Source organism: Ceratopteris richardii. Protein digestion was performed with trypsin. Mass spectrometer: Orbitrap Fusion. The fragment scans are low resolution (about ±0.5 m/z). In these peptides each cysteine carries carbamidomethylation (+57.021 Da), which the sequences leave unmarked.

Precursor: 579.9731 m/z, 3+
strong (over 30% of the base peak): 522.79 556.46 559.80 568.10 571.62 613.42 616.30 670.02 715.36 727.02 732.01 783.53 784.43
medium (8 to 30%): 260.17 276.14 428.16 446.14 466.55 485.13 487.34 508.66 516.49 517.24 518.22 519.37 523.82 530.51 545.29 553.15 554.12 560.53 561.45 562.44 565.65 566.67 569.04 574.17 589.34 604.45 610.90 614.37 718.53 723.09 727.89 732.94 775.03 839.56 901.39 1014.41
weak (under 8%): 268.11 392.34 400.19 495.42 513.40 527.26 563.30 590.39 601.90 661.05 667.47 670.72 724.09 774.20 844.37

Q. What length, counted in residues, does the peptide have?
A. The peptide is 16 residues long.

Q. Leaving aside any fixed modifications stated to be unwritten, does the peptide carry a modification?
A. No, there is none to report.

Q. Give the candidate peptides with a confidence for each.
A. ATLNLGHTFGHAIETR (0.99)

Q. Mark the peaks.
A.
m/z 276.14: y2
m/z 518.22: y4
m/z 589.34: y5
m/z 392.34: y7 2+
m/z 516.49: y9 2+
m/z 613.42: y11 2+
m/z 670.02: y12 2+
m/z 727.02: y13 2+
m/z 522.79: y14 3+
m/z 556.46: y15 3+
m/z 400.19: b4
m/z 513.40: b5
m/z 610.90: b12 2+
m/z 667.47: b13 2+
m/z 732.01: b14 2+
m/z 661.05: y12-H2O 2+
m/z 268.11: b3-H2O
m/z 495.42: b5-H2O
m/z 601.90: b12-H2O 2+
m/z 723.09: b14-H2O 2+
m/z 783.53: y7 or y14 2+
m/z 574.17: prec-H2O 3+
m/z 519.37: y4 13C
m/z 590.39: y5 13C

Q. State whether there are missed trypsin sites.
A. No missed sites.

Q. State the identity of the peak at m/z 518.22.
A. The peak at m/z 518.22 is the ion y4, which here means the last 4 residues (IETR), charge 1+.